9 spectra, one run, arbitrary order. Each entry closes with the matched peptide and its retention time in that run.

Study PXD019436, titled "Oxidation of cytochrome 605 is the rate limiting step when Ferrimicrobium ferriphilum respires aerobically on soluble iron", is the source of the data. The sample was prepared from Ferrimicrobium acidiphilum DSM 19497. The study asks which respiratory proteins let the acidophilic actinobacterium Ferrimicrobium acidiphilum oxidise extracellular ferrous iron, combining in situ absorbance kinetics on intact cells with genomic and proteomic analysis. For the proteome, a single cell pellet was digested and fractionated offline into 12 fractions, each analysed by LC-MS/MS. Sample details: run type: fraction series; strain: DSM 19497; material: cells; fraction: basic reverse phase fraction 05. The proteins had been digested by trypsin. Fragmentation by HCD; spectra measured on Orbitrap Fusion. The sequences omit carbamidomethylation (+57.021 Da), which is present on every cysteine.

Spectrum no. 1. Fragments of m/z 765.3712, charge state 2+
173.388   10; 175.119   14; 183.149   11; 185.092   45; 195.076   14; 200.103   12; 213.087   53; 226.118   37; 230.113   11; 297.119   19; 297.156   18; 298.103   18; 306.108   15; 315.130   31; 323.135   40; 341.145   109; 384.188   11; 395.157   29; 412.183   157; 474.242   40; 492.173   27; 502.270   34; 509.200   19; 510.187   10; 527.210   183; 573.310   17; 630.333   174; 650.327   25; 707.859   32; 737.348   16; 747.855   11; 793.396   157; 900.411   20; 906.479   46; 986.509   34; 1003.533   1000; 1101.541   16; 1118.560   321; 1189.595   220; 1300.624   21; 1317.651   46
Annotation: 175.119: y1, 185.092: a2, 195.076: b2-H2O, 200.103: QA internal, 213.087: b2, 226.118: PQ internal, 297.156: PQA internal, 315.130: QAD internal, 323.135: b3-H2O, 341.145: b3, 384.188: a4, 395.157: b4-NH3, 412.183: b4, 474.242: y4, 502.270: y9²⁺, 509.200: b5-H2O, 510.187: b5-NH3, 527.210: b5, 573.310: y5, 630.333: y6, 650.327: y12-H2O²⁺, 707.859: y13²⁺, 737.348: b7, 793.396: y7, 900.411: b8, 906.479: y8, 986.509: y9-NH3, 1003.533: y9, 1101.541: y10-NH3, 1118.560: y10, 1189.595: y11, 1300.624: y12-NH3, 1317.651: y12
Peptide matches:
#1 DPQADPLYGVNNAR [99%]
Elution time: 28.3 minutes

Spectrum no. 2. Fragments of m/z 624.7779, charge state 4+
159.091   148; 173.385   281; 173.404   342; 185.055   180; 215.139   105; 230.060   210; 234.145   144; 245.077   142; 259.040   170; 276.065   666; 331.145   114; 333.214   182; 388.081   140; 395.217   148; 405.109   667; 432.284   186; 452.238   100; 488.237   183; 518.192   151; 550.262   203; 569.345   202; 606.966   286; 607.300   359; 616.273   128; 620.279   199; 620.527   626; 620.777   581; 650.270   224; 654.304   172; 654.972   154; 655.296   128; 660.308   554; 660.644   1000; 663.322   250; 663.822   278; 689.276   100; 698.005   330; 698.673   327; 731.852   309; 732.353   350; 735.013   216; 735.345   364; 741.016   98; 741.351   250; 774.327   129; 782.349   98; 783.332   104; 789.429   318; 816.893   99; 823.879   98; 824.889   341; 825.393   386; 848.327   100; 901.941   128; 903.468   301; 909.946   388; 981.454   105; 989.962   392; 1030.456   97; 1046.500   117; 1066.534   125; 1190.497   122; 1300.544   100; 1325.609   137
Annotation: 159.091: imm. W, 234.145: y2, 245.077: DE internal, 276.065: b2, 331.145: LCG internal, 333.214: y3, 395.217: y7²⁺, 405.109: b3, 432.284: y4, 452.238: y8²⁺, 488.237: y13³⁺, 518.192: b4, 550.262: y14³⁺, 569.345: y5, 606.966: y16³⁺, 607.300: y16³⁺ iso1, 620.279: precursor-H2O⁴⁺, 620.527: precursor-NH3⁴⁺, 620.777: precursor-NH3⁴⁺ iso1, 650.270: b11²⁺, 654.304: y12-H2O²⁺, 660.308: y17³⁺, 660.644: y17³⁺ iso1, 663.322: y12²⁺, 663.822: y12²⁺ iso1, 698.005: y18³⁺, 731.852: y13²⁺, 732.353: y13²⁺ iso1, 741.016: y19³⁺, 741.351: y19³⁺ iso1, 789.429: y7, 824.889: y14²⁺, 825.393: y14²⁺ iso1, 848.327: b7, 903.468: y8, 909.946: y16²⁺, 981.454: y17-NH3²⁺, 989.962: y17²⁺, 1046.500: y18²⁺, 1066.534: y9
Peptide matches:
#1 CDELCGIWHGAMYNYGHVVSK [99%]
Elution time: 34.4 minutes

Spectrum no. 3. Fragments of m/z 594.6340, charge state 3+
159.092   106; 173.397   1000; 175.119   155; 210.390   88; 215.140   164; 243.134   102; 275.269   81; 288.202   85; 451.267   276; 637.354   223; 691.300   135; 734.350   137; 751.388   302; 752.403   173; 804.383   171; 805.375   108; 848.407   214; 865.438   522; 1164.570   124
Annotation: 159.092: imm. W, 175.119: y1, 215.140: a2, 243.134: b2, 288.202: y2, 451.267: y3, 637.354: y4, 751.388: y5, 804.383: b7, 848.407: y6-NH3, 865.438: y6, 1164.570: y9
Peptide matches:
#1 IEDFLDALNNWYIR [99%]
Elution time: 50.2 minutes

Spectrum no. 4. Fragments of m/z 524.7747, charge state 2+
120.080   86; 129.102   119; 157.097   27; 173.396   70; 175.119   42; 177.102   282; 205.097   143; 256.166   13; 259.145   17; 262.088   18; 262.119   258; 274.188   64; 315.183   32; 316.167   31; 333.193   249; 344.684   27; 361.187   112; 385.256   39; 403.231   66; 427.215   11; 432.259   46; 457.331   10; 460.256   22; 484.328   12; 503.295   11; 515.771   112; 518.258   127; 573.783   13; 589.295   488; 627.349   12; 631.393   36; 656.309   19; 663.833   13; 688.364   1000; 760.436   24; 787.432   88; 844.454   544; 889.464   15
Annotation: 120.080: imm. F, 129.102: GV-CO internal, 157.097: GV internal, 175.119: y1, 177.102: a2, 205.097: b2, 256.166: GVV internal, 262.119: b3, 274.188: y2, 333.193: a4, 344.684: y6²⁺, 361.187: b4, 403.231: y3, 432.259: a5, 460.256: b5, 515.771: precursor-H2O²⁺, 518.258: y4, 589.295: y5, 688.364: y6, 787.432: y7, 844.454: y8
Peptide matches:
#1 GFGVVADEVR [99%]
Likely co-fragmented peptide: ASEEFVPIR (2+), giving 385.256: y3, 484.328: y4, 631.393: y5, 760.436: y6
Elution time: 29.2 minutes

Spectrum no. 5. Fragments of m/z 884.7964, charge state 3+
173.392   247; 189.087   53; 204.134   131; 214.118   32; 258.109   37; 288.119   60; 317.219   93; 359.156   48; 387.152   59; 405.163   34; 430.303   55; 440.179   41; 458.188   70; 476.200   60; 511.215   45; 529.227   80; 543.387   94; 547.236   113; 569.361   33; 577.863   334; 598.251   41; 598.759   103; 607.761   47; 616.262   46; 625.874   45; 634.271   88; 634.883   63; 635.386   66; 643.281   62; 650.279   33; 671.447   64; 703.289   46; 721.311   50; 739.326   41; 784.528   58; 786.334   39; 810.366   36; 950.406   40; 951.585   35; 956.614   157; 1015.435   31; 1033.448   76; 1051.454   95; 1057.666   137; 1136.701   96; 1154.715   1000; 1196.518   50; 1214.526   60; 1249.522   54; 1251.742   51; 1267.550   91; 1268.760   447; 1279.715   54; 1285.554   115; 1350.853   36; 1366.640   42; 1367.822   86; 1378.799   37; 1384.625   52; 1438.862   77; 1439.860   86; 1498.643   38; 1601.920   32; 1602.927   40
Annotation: 189.087: b2, 204.134: y2, 214.118: VN internal, 258.109: b3-H2O, 288.119: SEA internal, 317.219: y3, 359.156: SEAA internal, 387.152: b4-H2O, 405.163: b4, 430.303: y4, 458.188: b5-H2O, 476.200: b5, 529.227: b6-H2O, 543.387: y5, 547.236: b6, 577.863: y11²⁺, 616.262: b7-H2O, 625.874: y12-H2O²⁺, 634.271: b7, 634.883: y12²⁺, 635.386: y12²⁺ iso1, 671.447: y6, 703.289: b8-H2O, 784.528: y7, 950.406: b10, 956.614: y9, 1033.448: b11-H2O, 1051.454: b11, 1057.666: y10, 1136.701: y11-H2O, 1154.715: y11, 1196.518: b12-H2O, 1214.526: b12, 1251.742: y12-NH3, 1267.550: b13-H2O, 1268.760: y12, 1285.554: b13, 1367.822: y13, 1384.625: b14, 1438.862: y14, 1439.860: y14 iso1, 1601.920: y15, 1602.927: y15 iso1
Peptide matches:
#1 STSEAASSTQTYAVNPTATLQLLLGK [99%]
Elution time: 45.8 minutes

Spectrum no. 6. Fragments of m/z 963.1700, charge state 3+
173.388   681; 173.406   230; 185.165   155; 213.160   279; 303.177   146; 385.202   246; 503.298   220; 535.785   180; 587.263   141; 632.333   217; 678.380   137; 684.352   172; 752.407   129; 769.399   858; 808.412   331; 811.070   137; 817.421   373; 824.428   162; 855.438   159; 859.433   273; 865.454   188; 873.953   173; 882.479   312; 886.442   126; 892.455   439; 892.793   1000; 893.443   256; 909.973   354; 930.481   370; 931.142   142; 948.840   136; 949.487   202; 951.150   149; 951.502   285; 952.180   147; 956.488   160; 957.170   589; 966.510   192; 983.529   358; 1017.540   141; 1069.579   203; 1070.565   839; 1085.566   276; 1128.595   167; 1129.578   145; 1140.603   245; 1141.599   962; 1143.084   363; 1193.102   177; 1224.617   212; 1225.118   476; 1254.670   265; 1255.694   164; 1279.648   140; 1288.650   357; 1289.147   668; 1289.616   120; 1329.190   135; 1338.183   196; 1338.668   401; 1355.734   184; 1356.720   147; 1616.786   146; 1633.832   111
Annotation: 185.165: a2, 213.160: b2, 303.177: y3, 385.202: y7²⁺, 503.298: y5, 535.785: y10²⁺, 632.333: y6, 678.380: y13²⁺, 684.352: b14-H2O²⁺, 769.399: y7, 808.412: b16-H2O²⁺, 817.421: b16²⁺, 855.438: b8, 859.433: y25³⁺, 865.454: y8-NH3, 873.953: b17²⁺, 882.479: y8, 892.455: y26³⁺, 892.793: y26³⁺ iso1, 909.973: y18²⁺, 956.488: b9, 957.170: precursor-H2O³⁺, 966.510: y19²⁺, 983.529: y9, 1069.579: b10, 1070.565: y10, 1085.566: y21²⁺, 1128.595: b22²⁺, 1140.603: b11, 1141.599: y11, 1143.084: y22²⁺, 1193.102: b23²⁺, 1224.617: y23²⁺, 1225.118: y23²⁺ iso1, 1254.670: y12, 1279.648: y25-H2O²⁺, 1288.650: y25²⁺, 1289.147: y25²⁺ iso1, 1329.190: y26-H2O²⁺, 1338.183: y26²⁺, 1355.734: y13, 1633.832: b16
Peptide matches:
#1 VLVGAYDHTIATGSFTLASTLHETVAGR [99%]
Elution time: 38.7 minutes

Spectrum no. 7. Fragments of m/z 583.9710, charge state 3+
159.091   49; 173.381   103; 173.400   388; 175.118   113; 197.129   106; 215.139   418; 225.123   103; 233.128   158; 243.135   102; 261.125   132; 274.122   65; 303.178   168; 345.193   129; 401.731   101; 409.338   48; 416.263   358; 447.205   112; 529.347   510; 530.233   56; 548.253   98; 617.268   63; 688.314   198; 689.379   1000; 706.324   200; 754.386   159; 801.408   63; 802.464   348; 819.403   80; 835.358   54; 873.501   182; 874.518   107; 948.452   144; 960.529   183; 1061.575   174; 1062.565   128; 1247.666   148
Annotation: 159.091: imm. W, 175.118: y1, 215.139: a2, 225.123: b2-H2O, 233.128: PY-CO internal, 243.135: b2, 261.125: PY internal, 274.122: IC internal, 303.178: y2, 345.193: y5²⁺, 401.731: y6²⁺, 416.263: y3, 447.205: PYW internal, 529.347: y4, 548.253: PYWT internal, 689.379: y5, 706.324: PYWTSA internal, 754.386: y12²⁺, 802.464: y6, 873.501: y7, 948.452: b8, 960.529: y8, 1061.575: y9, 1247.666: y10
Peptide matches:
#1 EIPYWTSAICLLQR [99%]
Elution time: 45.7 minutes

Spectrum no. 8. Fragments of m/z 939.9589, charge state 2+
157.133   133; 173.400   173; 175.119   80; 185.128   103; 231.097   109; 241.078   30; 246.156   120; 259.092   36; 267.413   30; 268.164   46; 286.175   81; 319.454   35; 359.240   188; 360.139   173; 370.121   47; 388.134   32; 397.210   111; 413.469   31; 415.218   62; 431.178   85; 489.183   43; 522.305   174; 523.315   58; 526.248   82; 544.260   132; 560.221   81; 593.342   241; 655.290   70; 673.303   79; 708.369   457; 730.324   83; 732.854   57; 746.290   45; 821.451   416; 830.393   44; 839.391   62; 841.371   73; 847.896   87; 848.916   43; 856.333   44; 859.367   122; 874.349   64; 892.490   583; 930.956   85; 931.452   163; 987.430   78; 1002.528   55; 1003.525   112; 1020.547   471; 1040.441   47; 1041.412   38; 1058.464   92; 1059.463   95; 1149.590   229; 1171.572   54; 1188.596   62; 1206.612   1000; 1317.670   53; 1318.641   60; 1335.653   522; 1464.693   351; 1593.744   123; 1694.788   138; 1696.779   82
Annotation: 157.133: a2, 175.119: y1, 185.128: b2, 231.097: TE internal, 246.156: y2, 259.092: EE internal, 268.164: b3-H2O, 286.175: b3, 359.240: y3, 360.139: TEE internal, 388.134: EEE internal, 397.210: b4-H2O, 415.218: b4, 489.183: TEEE internal, 522.305: y4, 526.248: b5-H2O, 544.260: b5, 593.342: y5, 655.290: b6-H2O, 673.303: b6, 708.369: y6, 730.324: b7, 732.854: y13²⁺, 821.451: y7, 839.391: y15-NH3²⁺, 847.896: y15²⁺, 859.367: b8, 892.490: y8, 930.956: precursor-H2O²⁺, 931.452: precursor-NH3²⁺, 987.430: b9, 1002.528: y9-H2O, 1003.525: y9-NH3, 1020.547: y9, 1058.464: b10, 1059.463: b10 iso1, 1149.590: y10, 1188.596: y11-H2O, 1206.612: y11, 1318.641: y12-NH3, 1335.653: y12, 1464.693: y13, 1593.744: y14, 1694.788: y15
Peptide matches:
#1 AITEEEGEQALDAYLAR [99%]
Elution time: 37.9 minutes

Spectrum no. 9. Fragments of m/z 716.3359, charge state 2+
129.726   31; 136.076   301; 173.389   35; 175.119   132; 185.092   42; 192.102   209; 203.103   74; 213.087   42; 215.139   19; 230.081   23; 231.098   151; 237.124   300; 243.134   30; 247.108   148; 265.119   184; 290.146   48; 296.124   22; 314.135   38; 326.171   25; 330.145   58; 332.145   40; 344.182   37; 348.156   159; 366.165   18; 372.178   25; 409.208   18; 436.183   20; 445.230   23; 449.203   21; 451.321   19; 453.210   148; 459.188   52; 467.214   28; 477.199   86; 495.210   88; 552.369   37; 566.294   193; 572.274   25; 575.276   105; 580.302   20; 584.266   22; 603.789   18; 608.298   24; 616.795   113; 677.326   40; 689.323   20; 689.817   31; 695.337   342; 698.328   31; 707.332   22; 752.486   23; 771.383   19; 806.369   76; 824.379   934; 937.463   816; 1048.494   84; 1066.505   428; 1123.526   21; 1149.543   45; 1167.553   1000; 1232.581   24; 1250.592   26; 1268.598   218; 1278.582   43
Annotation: 136.076: imm. Y, 175.119: y1, 185.092: TT-H2O internal, 203.103: TT internal, 213.087: TE-H2O internal, 215.139: EI-CO internal, 231.098: TE internal, 237.124: a2, 243.134: EI internal, 247.108: b2-H2O, 265.119: b2, 290.146: y2, 314.135: TTE-H2O internal, 326.171: TEI-H2O internal, 332.145: TTE internal, 344.182: TEI internal, 348.156: b3-H2O, 366.165: b3, 372.178: EIE internal, 436.183: y3-NH3, 445.230: TTEI internal, 453.210: y3, 467.214: a4, 477.199: b4-H2O, 495.210: b4, 566.294: y4, 575.276: y9-H2O²⁺, 580.302: a5, 608.298: b5, 677.326: y5-H2O, 695.337: y5, 707.332: precursor-H2O²⁺, 806.369: y6-H2O, 824.379: y6, 937.463: y7, 1048.494: y8-H2O, 1066.505: y8, 1149.543: y9-H2O, 1167.553: y9, 1250.592: y10-H2O, 1268.598: y10
Peptide matches:
#1 YTTEIEELYDR [99%]
Elution time: 32.6 minutes